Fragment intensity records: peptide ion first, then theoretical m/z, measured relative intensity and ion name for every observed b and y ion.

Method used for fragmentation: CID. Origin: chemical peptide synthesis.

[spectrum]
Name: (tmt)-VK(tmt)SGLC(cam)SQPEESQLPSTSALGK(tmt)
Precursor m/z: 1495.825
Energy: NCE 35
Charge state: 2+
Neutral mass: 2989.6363
"peak","mz","INTENSITY","label"
"1","433.297","70","y2"
"2","546.381","60","y3"
"3","617.418","50","y4"
"4","686.497","70","b2"
"5","704.450","100","y5"
"6","773.529","20","b3"
"7","805.498","30","y6"
"8","830.550","40","b4"
"9","836.951","30","y14²⁺"
"10","892.530","20","y7"
"11","943.634","50","b5"
"12","944.497","50","y16²⁺"
"13","989.583","999","y8"
"14","1001.538","60","b14²⁺"
"15","1050.064","10","b15²⁺"
"16","1081.054","10","y18²⁺"
"17","1102.667","230","y9"
"18","1103.665","150","b6"
"19","1144.104","40","b17²⁺"
"20","1153.081","10","y20²⁺"
"21","1190.697","140","b7"
"22","1223.138","40","b19²⁺"
"23","1230.725","60","y10"
"24","1279.680","50","b20²⁺"
"25","1308.191","20","b21²⁺"
"26","1317.758","370","y11"
"27","1318.755","809","b8"
"28","1331.710","160","y21²⁺"
"29","1415.808","30","b9"
"30","1446.800","400","y12"
"31","1544.851","190","b10"
"32","1575.843","30","y13"
"33","1672.896","639","y14"
"34","1673.893","649","b11"
"35","1760.925","120","b12"
"36","1800.954","20","y15"
"37","1887.986","130","y16"
"38","1888.984","370","b13"

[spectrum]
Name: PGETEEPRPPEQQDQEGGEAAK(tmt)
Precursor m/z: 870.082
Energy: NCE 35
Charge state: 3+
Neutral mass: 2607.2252
"peak","mz","INTENSITY","label"
"1","284.124","40","b3"
"2","376.276","120","y1"
"3","385.172","30","b4"
"4","447.313","150","y2"
"5","509.772","20","y8²⁺"
"6","514.214","50","b5"
"7","518.350","230","y3"
"8","610.283","20","b11²⁺"
"9","631.315","10","y10²⁺"
"10","643.257","140","b6"
"11","647.393","80","y4"
"12","674.312","20","b12²⁺"
"13","695.344","50","y11²⁺"
"14","704.414","120","y5"
"15","738.342","70","b13²⁺"
"16","740.310","20","b7"
"17","759.865","30","y12²⁺"
"18","761.435","360","y6"
"19","795.855","200","b14²⁺"
"20","808.392","20","y13²⁺"
"21","856.918","100","y14²⁺"
"22","859.884","40","b15²⁺"
"23","890.478","110","y7"
"24","896.411","170","b8"
"25","924.406","210","b16²⁺"
"26","934.969","30","y15²⁺"
"27","952.917","40","b17²⁺"
"28","981.427","40","b18²⁺"
"29","983.495","999","y16²⁺"
"30","993.464","10","b9"
"31","1018.537","140","y8"
"32","1045.948","180","b19²⁺"
"33","1048.016","180","y17²⁺"
"34","1081.467","120","b20²⁺"
"35","1112.538","120","y18²⁺"
"36","1116.986","50","b21²⁺"
"37","1133.564","40","y9"
"38","1163.061","160","y19²⁺"
"39","1219.559","50","b11"
"40","1227.583","50","y20²⁺"
"41","1256.094","50","y21²⁺"
"42","1261.622","20","y10"
"43","1347.618","30","b12"
"44","1475.676","20","b13"
"45","1590.703","40","b14"

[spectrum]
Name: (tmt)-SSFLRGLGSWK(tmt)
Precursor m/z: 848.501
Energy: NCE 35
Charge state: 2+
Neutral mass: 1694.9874
"peak","mz","INTENSITY","label"
"1","317.202","30","b1"
"2","376.276","212","y1"
"3","404.234","30","b2"
"4","516.811","20","y7²⁺"
"5","524.311","30","b8²⁺"
"6","551.303","71","b3"
"7","562.355","101","y2"
"8","567.827","20","b9²⁺"
"9","573.353","30","y8²⁺"
"10","646.887","61","y9²⁺"
"11","649.387","91","y3"
"12","660.867","40","b10²⁺"
"13","664.387","121","b4"
"14","690.404","71","y10²⁺"
"15","706.409","192","y4"
"16","819.493","141","y5"
"17","820.488","999","b5"
"18","876.514","333","y6"
"19","877.509","172","b6"
"20","990.593","81","b7"
"21","1032.615","50","y7"
"22","1047.615","50","b8"
"23","1134.647","61","b9"
"24","1145.699","40","y8"
"25","1292.768","81","y9"
"26","1320.726","151","b10"
"27","1379.800","61","y10"

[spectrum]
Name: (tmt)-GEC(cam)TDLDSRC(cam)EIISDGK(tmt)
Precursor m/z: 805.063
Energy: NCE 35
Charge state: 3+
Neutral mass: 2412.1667
"peak","mz","INTENSITY","label"
"1","376.276","50","y1"
"2","416.234","30","b2"
"3","433.297","370","y2"
"4","548.324","50","y3"
"5","576.265","30","b3"
"6","632.295","40","b9²⁺"
"7","635.356","110","y4"
"8","653.853","20","y9²⁺"
"9","677.313","50","b4"
"10","697.369","999","y10²⁺"
"11","712.311","30","b10²⁺"
"12","748.440","100","y5"
"13","754.882","90","y11²⁺"
"14","776.832","120","b11²⁺"
"15","792.340","300","b5"
"16","811.424","90","y12²⁺"
"17","833.374","30","b12²⁺"
"18","861.524","80","y6"
"19","868.938","20","y13²⁺"
"20","889.916","60","b13²⁺"
"21","905.424","40","b6"
"22","919.462","30","y14²⁺"
"23","933.432","20","b14²⁺"
"24","990.567","20","y7"
"25","990.946","609","b15²⁺"
"26","999.477","50","y15²⁺"
"27","1019.456","50","b16²⁺"
"28","1020.451","649","b7"
"29","1063.998","10","y16²⁺"
"30","1107.483","20","b8"
"31","1150.598","30","y8"

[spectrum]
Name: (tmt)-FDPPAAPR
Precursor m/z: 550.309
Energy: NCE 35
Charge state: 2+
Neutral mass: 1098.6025
"peak","mz","INTENSITY","label"
"1","377.239","10","b1"
"2","492.266","949","b2"
"3","608.352","999","y6"
"4","828.445","20","b6"

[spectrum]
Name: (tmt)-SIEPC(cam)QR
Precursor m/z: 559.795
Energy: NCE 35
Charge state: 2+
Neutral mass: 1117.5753
"peak","mz","INTENSITY","label"
"1","175.119","191","y1"
"2","303.178","123","y2"
"3","317.202","662","b1"
"4","345.155","34","y5²⁺"
"5","401.697","34","y6²⁺"
"6","430.286","999","b2"
"7","463.208","79","y3"
"8","656.382","101","b4"
"9","689.304","236","y5"
"10","802.388","281","y6"
"11","816.412","337","b5"
"12","944.471","326","b6"

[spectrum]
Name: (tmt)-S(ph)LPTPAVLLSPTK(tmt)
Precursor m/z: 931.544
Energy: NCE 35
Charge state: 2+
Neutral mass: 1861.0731
"peak","mz","INTENSITY","label"
"1","376.276","290","y1"
"2","397.169","120","b1"
"3","444.292","20","y6²⁺"
"4","477.323","30","y2"
"5","493.826","20","y7²⁺"
"6","510.253","80","b2"
"7","529.345","50","y8²⁺"
"8","574.376","999","y3"
"9","577.871","30","y9²⁺"
"10","607.305","10","b3"
"11","628.395","50","y10²⁺"
"12","661.408","509","y4"
"13","708.353","70","b4"
"14","733.463","60","y12²⁺"
"15","774.492","330","y5"
"16","805.406","70","b5"
"17","876.443","290","b6"
"18","887.576","949","y6"
"19","975.511","170","b7"
"20","986.645","200","y7"
"21","1057.682","50","y8"
"22","1088.595","100","b8"
"23","1154.735","360","y9"
"24","1201.679","210","b9"
"25","1255.782","70","y10"
"26","1288.712","30","b10"
"27","1352.835","789","y11"
"28","1465.919","160","y12"
"29","1486.812","50","b12"